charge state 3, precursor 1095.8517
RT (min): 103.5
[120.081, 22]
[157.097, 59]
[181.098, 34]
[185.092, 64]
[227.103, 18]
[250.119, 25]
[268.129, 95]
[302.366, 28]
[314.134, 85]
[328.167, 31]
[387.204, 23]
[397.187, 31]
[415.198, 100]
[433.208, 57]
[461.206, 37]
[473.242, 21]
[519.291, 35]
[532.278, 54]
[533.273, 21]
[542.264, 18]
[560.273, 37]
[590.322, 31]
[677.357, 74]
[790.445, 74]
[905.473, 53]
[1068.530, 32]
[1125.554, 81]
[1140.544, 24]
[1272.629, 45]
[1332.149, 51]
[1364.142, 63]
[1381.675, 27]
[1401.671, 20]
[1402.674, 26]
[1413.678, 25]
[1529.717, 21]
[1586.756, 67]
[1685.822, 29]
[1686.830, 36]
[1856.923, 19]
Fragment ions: y5+ at 519.291, y6+ at 590.322, y7+ at 677.357, y8+ at 790.445, y9+ at 905.473, y10+ at 1068.530, y11+ at 1125.554, y12+ at 1272.629, y13+ at 1401.671, y15+ at 1529.717, y16+ at 1586.756, y17+ at 1685.822, b2+ at 185.092, b4+ at 433.208, b5+ at 532.278, b3-H2O+ at 268.129, b4-H2O+ at 415.198, a2+ at 157.097, internal LT(fo)M(ox)A at 461.206, F immonium at 120.081, y13+ 13C at 1402.674, y17+ 13C at 1686.830
Top hit: SPTFVGDLT(fo)M(ox)AHEGIVGGAEFGYDISAGSISR, 60%; or (fo)-SPTFVGDLTM(ox)AHEGIVGGAEFGYDISAGSISR, 10%
The site of the modification is ambiguous.
Measured neutral mass: 3284.533 Da

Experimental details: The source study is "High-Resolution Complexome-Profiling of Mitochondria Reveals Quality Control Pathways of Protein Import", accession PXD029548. Taxonomy: Saccharomyces cerevisiae. Recorded for this sample: material: isolated mitochondria; extract: digitonin-solubilised protein complexes, blue native gel slice; fraction: gel slice 113. Digestion was done with trypsin. Tandem mass spectra were obtained on Orbitrap Exploris 480.